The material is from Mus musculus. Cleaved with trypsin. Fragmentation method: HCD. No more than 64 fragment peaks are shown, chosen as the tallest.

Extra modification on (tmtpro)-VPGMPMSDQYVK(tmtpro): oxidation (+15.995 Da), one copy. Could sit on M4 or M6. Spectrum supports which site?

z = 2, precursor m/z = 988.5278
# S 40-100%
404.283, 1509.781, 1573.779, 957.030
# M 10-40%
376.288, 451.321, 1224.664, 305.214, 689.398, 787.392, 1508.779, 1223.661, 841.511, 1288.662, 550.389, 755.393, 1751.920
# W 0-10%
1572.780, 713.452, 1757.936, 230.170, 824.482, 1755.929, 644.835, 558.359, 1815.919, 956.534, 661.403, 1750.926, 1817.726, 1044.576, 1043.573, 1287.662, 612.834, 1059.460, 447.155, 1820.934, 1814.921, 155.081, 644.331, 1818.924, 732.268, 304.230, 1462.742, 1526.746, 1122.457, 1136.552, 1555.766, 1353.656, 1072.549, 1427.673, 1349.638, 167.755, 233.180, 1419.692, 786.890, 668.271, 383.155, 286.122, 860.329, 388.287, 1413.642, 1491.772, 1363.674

M6 is the modified position, so the peptide reads (tmtpro)-VPGMPM(ox)SDQYVK(tmtpro). Localization to M6 is in line with y8^2 at 644.331, b4 at 689.398 and y8 at 1287.662; localization to M4 is not.

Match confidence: 99%
Fragment ions: {"404.283": "b1", "376.288": "a1", "451.321": "y1", "305.214": "whole tag", "689.398": "b4", "1508.779": "y11-CH4SO", "1223.661": "y8-CH4SO", "841.511": "y4", "550.389": "y2", "1572.780": "y11", "713.452": "y3", "824.482": "y4-NH3", "558.359": "b3", "956.534": "y5", "661.403": "a4", "1044.576": "y6 13C", "1043.573": "y6", "1287.662": "y8", "447.155": "int. PM(ox)SD", "644.331": "y8^2", "786.890": "y11^2", "286.122": "int. PGM"}